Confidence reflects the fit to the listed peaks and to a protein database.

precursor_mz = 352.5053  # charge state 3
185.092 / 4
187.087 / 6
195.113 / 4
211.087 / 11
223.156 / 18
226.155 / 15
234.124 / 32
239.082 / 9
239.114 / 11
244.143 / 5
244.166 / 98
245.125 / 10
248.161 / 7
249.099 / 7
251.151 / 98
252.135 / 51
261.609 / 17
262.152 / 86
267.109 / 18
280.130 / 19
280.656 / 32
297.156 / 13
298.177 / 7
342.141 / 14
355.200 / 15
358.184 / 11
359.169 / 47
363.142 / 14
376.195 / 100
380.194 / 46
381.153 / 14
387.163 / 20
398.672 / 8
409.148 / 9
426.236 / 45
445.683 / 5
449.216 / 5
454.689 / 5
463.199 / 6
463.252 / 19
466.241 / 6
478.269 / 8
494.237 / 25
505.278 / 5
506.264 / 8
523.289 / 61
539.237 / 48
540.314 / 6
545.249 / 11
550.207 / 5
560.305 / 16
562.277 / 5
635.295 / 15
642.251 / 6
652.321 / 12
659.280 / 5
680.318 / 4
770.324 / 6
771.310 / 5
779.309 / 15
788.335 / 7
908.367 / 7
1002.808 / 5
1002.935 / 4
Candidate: LHENWNSR
Assignment confidence: very high
PTMs: none
Monoisotopic mass: 1054.4944 Da
Error: -0.4 ppm
Species: Saccharomyces cerevisiae
Observed mass: 1054.494 Da
Order taken from the database: L1-H2, S7-R8
What each peak is: 262.152 -> y2, 376.195 -> y3, 562.277 -> y4, 251.151 -> b2, 380.194 -> b3, 494.237 -> b4, 680.318 -> b5, 244.143 -> y2-H2O, 245.125 -> y2-NH3, 358.184 -> y3-H2O, 359.169 -> y3-NH3, 545.249 -> y4-NH3, 788.335 -> y6-NH3, 463.199 -> y7-NH3^2, 223.156 -> a2, 466.241 -> a4, 652.321 -> a5, 363.142 -> internal HEN-H2O, 381.153 -> internal HEN

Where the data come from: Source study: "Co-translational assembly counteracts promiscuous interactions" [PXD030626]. The origin of the sample is Saccharomyces cerevisiae. Sample details: material: affinity pull-down eluate. Cleaved with trypsin. Analysis was carried out on Orbitrap Fusion Lumos. Processing: isotope clusters collapsed and converted to charge 1; other peaks left as measured.